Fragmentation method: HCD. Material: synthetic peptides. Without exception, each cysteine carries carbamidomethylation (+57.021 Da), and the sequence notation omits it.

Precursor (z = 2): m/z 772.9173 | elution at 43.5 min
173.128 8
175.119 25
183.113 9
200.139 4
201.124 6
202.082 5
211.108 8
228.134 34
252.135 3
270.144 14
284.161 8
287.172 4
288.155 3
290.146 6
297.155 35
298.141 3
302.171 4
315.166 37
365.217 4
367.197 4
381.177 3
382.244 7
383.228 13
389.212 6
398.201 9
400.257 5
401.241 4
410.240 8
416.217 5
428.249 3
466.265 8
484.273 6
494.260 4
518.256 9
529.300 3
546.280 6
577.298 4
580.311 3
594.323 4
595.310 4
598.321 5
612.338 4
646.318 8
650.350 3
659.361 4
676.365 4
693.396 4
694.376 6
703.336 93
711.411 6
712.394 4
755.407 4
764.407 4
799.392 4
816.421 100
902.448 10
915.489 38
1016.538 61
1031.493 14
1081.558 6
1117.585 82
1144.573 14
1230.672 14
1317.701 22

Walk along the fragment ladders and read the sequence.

Precursor m/z 772.9173, charge 2+, neutral mass 1543.820 Da.

y series | from C-terminus | start H2O + H+ (19.018):
y1 175.119: +156.101 = R
y2 290.146: +115.027 = D
y3 389.212: +99.066 = V
y4 518.256: +129.044 = E
y5 646.318: +128.062 = Q
y6 703.336: +57.018 = G
y7 816.421: +113.085 = L/I
y8 915.489: +99.068 = V
y9 1016.538: +101.049 = T
y10 1117.585: +101.047 = T
y11 1230.672: +113.087 = L/I
y12 1317.701: +87.029 = S
MH+ - last y ion: 227.13 = maybe A + R, or L/I + N, or Q + V; order not shown

Beginning at a proton (1.007), read the b ions from the N-terminus:
b2 228.134: +227.127 = maybe A + R, or L/I + N, or Q + V; order not shown
b3 315.166: +87.032 = S
b4 428.249: +113.083 = L/I
b5 529.300: +101.051 = T

Combined: <gap 227.127>SLTTVLGQEVDR. These steps give only the mass of each gap. L stands for leucine or isoleucine, which have the same mass.

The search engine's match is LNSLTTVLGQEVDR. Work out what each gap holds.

227.127 = LN (calculated 227.127)
Whole peptide: calculated 1543.821 Da, measured 1543.820.

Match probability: 0.99
Fragment matches:
m/z 173.128: internal-SL-CO
m/z 175.119: y1
m/z 183.113: internal-SL-H2O
m/z 200.139: a2
m/z 201.124: internal-SL
m/z 202.082: internal-NS
m/z 211.108: b2-NH3
m/z 228.134: b2
m/z 284.161: internal-SLT-H2O
m/z 287.172: a3
m/z 290.146: y2
m/z 297.155: b3-H2O
m/z 298.141: b3-NH3
m/z 302.171: internal-SLT
m/z 315.166: b3
m/z 389.212: y3
m/z 400.257: a4
m/z 410.240: b4-H2O
m/z 416.217: internal-NSLT
m/z 428.249: b4
m/z 518.256: y4
m/z 529.300: b5
m/z 612.338: b6-H2O
m/z 646.318: y5
m/z 650.350: y12-H2O^2
m/z 659.361: y12^2
m/z 703.336: y6
m/z 711.411: b7-H2O
m/z 712.394: b7-NH3
m/z 764.407: precursor-NH3^2
m/z 799.392: y7-NH3
m/z 816.421: y7
m/z 915.489: y8
m/z 1016.538: y9
m/z 1117.585: y10
m/z 1230.672: y11
m/z 1317.701: y12